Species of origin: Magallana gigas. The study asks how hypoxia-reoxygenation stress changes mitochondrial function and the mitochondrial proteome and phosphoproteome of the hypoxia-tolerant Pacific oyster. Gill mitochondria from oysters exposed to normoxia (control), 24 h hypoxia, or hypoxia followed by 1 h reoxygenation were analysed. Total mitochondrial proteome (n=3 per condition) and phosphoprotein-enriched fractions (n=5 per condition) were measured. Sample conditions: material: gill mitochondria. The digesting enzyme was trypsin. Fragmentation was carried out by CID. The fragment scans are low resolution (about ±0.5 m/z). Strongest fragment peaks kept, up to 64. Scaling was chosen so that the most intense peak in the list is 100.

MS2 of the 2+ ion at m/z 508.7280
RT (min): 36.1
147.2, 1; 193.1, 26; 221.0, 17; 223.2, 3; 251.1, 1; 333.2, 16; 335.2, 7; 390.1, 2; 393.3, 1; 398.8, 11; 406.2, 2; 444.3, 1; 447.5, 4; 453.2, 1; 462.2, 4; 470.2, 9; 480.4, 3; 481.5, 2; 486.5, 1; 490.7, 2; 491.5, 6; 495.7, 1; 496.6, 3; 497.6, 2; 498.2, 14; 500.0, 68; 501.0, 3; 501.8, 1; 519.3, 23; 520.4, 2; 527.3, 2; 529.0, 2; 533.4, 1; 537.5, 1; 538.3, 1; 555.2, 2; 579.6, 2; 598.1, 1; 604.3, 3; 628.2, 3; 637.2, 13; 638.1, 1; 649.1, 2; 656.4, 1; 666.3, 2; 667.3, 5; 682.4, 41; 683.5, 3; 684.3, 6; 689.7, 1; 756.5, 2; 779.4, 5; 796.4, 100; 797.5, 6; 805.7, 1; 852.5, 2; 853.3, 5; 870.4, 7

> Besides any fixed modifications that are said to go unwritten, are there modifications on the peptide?
Modifications to report: none.

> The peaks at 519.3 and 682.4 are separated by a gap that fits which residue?
Between the peaks lies a gap of 163.1, matching tyrosine (Y), for which the residue mass is 163.1.

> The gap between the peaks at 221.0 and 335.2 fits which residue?
The two peaks differ by 114.2; this matches asparagine (N), residue mass 114.0.

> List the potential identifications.
#1 GYNYGEWK - 99%

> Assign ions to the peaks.
y2 at 333.2 | y3 at 462.2 | y4 at 519.3 | y5 at 682.4 | y6 at 796.4 | y6^2 at 398.8 | y7^2 at 480.4 | b2 at 221.0 | b3 at 335.2 | b4 at 498.2 | b6 at 684.3 | b7 at 870.4 | y6-NH3 at 779.4 | b6-H2O at 666.3 | b6-NH3 at 667.3 | b7-NH3 at 853.3 | a2 at 193.1 | a4 at 470.2 | precursor-H2O^2 at 500.0 | y4 iso1 at 520.4 | y5 iso1 at 683.5 | y6 iso1 at 797.5

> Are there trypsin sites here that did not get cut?
No site was missed.

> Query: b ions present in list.
b2, b3, b4, b6 and b7.

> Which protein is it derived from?
Voltage-dependent anion-selective channel protein 2 (CGI_10008722, K1QXY2), residues 56 to 63 (not unique: other genes encoding it, 1).

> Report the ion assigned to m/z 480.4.
The ion at m/z 480.4 is y7^2, corresponding to the last 7 residues (YNYGEWK), charge 2+.